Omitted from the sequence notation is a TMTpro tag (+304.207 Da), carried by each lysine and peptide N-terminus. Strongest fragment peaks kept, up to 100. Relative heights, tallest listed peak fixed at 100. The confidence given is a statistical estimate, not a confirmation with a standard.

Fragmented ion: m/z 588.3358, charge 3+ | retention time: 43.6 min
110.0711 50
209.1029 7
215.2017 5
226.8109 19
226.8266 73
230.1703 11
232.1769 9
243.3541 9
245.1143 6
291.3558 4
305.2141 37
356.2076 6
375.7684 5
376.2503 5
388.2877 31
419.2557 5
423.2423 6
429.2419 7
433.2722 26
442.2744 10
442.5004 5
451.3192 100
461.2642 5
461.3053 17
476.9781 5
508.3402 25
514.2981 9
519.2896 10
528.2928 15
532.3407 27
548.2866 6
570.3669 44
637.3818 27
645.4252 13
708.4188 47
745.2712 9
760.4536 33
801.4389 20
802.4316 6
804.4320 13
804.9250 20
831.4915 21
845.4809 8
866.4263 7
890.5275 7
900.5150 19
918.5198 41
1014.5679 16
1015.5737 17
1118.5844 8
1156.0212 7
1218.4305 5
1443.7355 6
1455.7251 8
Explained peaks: y(1) 451.3192; y(2) 508.3402; y(3) 637.3818; y(4) 708.4188; y(5) 845.4809; y(5)++ 423.2423; y(8) 1118.5844; b(1) 433.2722; b(2) 532.3407; b(3) 645.4252; b(4) 760.4536; b(5) 831.4915; b(6) 918.5198; b(7)++ 528.2928; b(6)-H2O 900.5150; b(7)-H2O++ 519.2896; a(6) 890.5275; int. HA 209.1029; imm(H) 110.0711; cleaved tag 305.2141
Best hit: QVIDASHAEGK
Match confidence: 99%
PTMs: only the fixed ones; Calculated monoisotopic mass: 1761.9870 Da; Precursor mass error: -0.8 ppm; Explained intensity: 55%; Backbone bonds with an ion: 10 of 10; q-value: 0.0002

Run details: Proteins were subjected to digestion with trypsin. Tandem mass spectra were obtained on Orbitrap Fusion Lumos.